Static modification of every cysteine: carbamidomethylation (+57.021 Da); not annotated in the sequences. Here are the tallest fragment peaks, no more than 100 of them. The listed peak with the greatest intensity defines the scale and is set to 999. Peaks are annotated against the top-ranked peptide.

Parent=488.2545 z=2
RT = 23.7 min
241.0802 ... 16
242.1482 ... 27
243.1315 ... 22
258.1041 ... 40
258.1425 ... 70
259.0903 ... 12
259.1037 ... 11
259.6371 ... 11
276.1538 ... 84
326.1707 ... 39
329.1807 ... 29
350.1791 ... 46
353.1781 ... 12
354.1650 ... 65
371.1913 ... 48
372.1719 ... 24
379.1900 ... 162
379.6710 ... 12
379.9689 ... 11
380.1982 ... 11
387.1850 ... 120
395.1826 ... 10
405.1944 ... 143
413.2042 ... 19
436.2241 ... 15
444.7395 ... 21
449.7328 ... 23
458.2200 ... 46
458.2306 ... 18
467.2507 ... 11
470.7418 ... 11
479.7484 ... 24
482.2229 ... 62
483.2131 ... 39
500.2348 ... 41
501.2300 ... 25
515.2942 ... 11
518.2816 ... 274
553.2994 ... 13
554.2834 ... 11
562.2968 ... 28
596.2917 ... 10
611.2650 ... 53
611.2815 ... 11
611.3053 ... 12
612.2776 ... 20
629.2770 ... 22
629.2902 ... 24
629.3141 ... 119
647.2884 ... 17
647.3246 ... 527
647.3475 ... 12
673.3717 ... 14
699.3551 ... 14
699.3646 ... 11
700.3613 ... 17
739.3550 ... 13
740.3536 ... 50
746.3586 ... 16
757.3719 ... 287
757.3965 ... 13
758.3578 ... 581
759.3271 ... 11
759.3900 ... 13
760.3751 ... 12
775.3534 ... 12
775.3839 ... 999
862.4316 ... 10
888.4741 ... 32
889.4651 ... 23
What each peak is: {"775.3839": "y6", "758.3578": "y6-NH3", "647.3246": "y5", "757.3719": "y6-H2O", "518.2816": "y4", "379.1900": "y6-H2O²⁺", "405.1944": "y3", "387.1850": "y3-H2O", "629.3141": "y5-H2O", "276.1538": "y2", "258.1425": "y2-H2O", "371.1913": "int LQE", "458.2200": "b4", "500.2348": "int QEIE", "888.4741": "y7", "329.1807": "b3", "242.1482": "int LQ", "479.7484": "precursor-NH3²⁺", "243.1315": "int EI", "444.7395": "y7²⁺", "700.3613": "b6", "241.0802": "int EE-H2O", "436.2241": "y7-NH3²⁺", "553.2994": "b5-H2O", "259.0903": "int EE", "554.2834": "b5-NH3"}
Putative peptide: SLQEIEEK
ID confidence: 0.99
Other contenders: -
Formula: C41H70N10O17 | Monoisotopic mass: 974.4920 Da | Mass error: +2.5 ppm | Share of listed intensity explained: 80% | Bonds covered: 6 of 7 | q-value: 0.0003 | Organism: Candidatus Lokiarchaeum | Measured neutral mass: 974.494 Da | Order not fixed by the main ion series: E7-K8

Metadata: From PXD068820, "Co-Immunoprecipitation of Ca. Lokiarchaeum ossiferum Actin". Organism: Candidatus Lokiarchaeum ossiferum. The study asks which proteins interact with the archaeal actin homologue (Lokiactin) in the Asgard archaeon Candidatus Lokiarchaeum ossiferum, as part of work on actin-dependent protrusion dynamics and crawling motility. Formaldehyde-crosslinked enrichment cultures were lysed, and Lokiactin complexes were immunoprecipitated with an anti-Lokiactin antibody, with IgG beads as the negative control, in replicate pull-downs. Protein cleavage by trypsin. For these measurements the instrument was timsTOF HT.